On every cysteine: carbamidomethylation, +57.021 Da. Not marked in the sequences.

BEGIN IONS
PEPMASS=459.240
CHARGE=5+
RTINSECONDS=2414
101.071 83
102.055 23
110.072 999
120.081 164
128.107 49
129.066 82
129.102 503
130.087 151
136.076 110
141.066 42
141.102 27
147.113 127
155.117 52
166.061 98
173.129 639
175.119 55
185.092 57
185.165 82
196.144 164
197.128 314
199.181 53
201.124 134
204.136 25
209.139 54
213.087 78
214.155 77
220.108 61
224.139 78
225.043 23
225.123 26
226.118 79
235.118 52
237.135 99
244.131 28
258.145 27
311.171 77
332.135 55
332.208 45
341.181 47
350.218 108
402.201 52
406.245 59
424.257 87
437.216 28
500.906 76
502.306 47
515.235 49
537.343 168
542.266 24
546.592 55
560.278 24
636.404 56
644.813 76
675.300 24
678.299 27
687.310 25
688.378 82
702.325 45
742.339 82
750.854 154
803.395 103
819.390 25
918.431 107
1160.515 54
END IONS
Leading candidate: QLSILVHPDKNQDDADRAQK with an M+1 precursor
Assignment confidence: 90%
Not ruled out: nothing close
Intensity explained: 72% | From protein: DnaJ homolog subfamily C member 8 (DNAJC8, O75937) | Position in protein: 79-98 | Order not shown by the fragments: Q1-V6, N11-Q12, A15-D16, R17-Q19
What each peak is:
147.113	y_1+
502.306	y_4+
688.378	y_6+
803.395	y_7+
402.201	y_7++
918.431	y_8+
1160.515	y_10+
644.813	y_11++
702.325	y_12++
750.854	y_13++
500.906	y_13+++
819.390	y_14++
546.592	y_14+++
129.102	y_1-H2O+
130.087	y_1-NH3+
258.145	y_2-NH3+
515.235	y_9-NH3++
742.339	y_13-NH3++
224.139	b_2-H2O+
225.123	b_2-NH3+
311.171	b_3-H2O+
424.257	b_4-H2O+
537.343	b_5-H2O+
636.404	b_6-H2O+
101.071	a_1+
214.155	a_2+
173.129	int(LS-CO)
185.092	int(PD-CO)
201.124	int(LS)
209.139	int(VH-CO)
213.087	int(PD)
235.118	int(HP)
237.135	int(VH)
341.181	int(PDK)
350.218	int(LVH)
110.072	imm H

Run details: The biological source of the sample is Homo sapiens. Recorded for this sample: material: peripheral blood mononuclear cells; treatment: untreated control; extract: cytoplasmic proteins; method: LC-MS/MS, Q Exactive. The proteins were cleaved with trypsin. Fragmentation technique: HCD.